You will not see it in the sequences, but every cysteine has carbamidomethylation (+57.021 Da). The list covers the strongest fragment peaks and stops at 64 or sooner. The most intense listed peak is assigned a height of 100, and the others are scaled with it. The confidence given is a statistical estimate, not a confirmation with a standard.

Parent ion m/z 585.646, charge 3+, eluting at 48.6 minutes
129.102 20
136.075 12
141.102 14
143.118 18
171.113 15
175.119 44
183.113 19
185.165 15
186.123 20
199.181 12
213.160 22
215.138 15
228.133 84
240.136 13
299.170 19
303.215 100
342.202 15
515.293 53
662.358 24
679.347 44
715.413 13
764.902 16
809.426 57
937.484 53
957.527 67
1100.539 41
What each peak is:
136.08 immonium Y
143.12 VA-CO internal
171.11 VA internal
175.12 y1+
228.13 b3+
299.17 b4+
303.22 y2+
515.29 y4+
662.36 y5+
679.35 y11++
809.43 y6+
937.48 y7+
1100.54 y8+
Peptide matches:
* AGVAVGSLYQFFPDKR (99%)
Elemental formula: C82H123N21O22 | Cleavages seen: 10 of 15 | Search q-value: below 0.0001 | Taxon: Amycolatopsis mediterranei | Order taken from the database: A1-V3, G6-L8, P13-D14

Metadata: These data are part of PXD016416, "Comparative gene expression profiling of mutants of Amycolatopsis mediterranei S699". Organism: Amycolatopsis mediterranei S699. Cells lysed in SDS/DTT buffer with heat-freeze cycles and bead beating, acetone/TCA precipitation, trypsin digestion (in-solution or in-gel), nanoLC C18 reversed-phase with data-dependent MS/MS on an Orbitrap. Sample conditions: material: cells. Proteins were proteolysed with trypsin. Spectra from Q Exactive.